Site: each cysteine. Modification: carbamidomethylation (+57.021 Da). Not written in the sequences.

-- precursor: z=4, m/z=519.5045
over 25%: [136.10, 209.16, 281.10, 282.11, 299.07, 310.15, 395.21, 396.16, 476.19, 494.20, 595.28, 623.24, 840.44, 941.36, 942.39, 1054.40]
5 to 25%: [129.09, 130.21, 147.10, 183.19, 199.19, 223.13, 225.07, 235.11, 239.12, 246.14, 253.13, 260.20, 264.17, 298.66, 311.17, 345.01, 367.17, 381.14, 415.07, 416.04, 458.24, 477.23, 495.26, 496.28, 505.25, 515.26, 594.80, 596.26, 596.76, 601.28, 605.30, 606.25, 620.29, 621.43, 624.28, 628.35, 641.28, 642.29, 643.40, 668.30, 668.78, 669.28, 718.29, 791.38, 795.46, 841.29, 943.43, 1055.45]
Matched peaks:
147.10 y1 +K
260.20 y2 +L
505.25 y4 +NM
253.13 y4++
620.29 y5 +D
840.44 y7 +GY
941.36 y8 +T
596.76 y10++ +HI
668.30 y12++ +GS
718.29 y13++ +V
791.38 y14++ +F
209.16 b2 +AH
310.15 b3 +T
494.20 b5 +PS
641.28 b6 +F
129.09 y1-H2O
476.19 b5-H2O
282.11 a3
623.24 y17+++ or b6-H2O
515.26 precursor-H2O++++
136.10 imm(Y)
477.23 b5-H2O isotope
495.26 b5 isotope
642.29 b6 isotope
841.29 y7 isotope
Candidate peptides:
- AHTPSFVGSHITGYDNMLK (0.99)
Modified residues: none; Elemental formula: C92H139N25O28S; Monoisotopic mass: 2073.9942 Da; Bonds covered: 12 of 18; From protein: Nitrogenase molybdenum-iron protein beta chain (nifK, O84930); Order not shown by the fragments: A1-H2, P4-S5, G8-S9, H10-I11, G13-Y14, N16-M17

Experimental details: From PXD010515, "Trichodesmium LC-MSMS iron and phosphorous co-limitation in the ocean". Organism(s): Trichodesmium erythraeum IMS101. Sample conditions: strain: IMS101. Proteolytic enzyme: trypsin. The measurements were made on Orbitrap Fusion. Low-resolution MS/MS; allow 0.5 m/z on fragment masses.